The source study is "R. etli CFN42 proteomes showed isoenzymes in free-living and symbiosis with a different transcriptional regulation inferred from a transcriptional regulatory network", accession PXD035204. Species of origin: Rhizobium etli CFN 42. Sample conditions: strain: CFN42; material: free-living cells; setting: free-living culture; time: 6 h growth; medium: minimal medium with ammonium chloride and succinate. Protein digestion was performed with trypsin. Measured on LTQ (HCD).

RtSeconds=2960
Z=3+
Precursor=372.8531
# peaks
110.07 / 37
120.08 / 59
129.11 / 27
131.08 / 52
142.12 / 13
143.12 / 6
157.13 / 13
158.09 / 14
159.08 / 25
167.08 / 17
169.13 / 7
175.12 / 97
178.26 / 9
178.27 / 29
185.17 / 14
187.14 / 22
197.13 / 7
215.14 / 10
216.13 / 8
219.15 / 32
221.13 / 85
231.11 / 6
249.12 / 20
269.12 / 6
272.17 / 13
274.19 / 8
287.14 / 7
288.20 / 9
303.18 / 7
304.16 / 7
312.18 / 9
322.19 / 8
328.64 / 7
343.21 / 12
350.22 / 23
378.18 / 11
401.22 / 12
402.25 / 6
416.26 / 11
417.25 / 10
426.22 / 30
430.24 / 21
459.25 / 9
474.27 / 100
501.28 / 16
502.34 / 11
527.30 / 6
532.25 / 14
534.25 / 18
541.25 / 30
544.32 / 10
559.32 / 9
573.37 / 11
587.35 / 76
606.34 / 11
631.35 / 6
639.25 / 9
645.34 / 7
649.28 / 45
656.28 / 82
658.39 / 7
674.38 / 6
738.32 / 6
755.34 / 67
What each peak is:
ion	m/z
y1 +R	175.12
y2 +H	312.18
y3 +N	426.22
y4 +D	541.25
y5 +D	656.28
y5(2+)	328.64
y6 +V	755.34
y6(2+)	378.18
b2 +IT	215.14
y1-17	158.09
y5-17	639.25
y6-17	738.32
b2-18	197.13
a2	187.14
immonium H	110.07
immonium F	120.08
Assignment: ITFVDDNHR 99%
Mods: none
Calculated mass: 1115.5360 Da
Precursor error: +1.3 ppm
Matched intensity: 36%
Backbone bonds with an ion: 7 of 8
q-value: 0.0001
Protein match: Hypothetical conserved protein (RHE_CH01177, Q2KB04)
Position in protein: 122-130
Protein's organism: Rhizobium etli
Neutral mass: 1115.537 Da
Order not shown by the fragments: I1-T2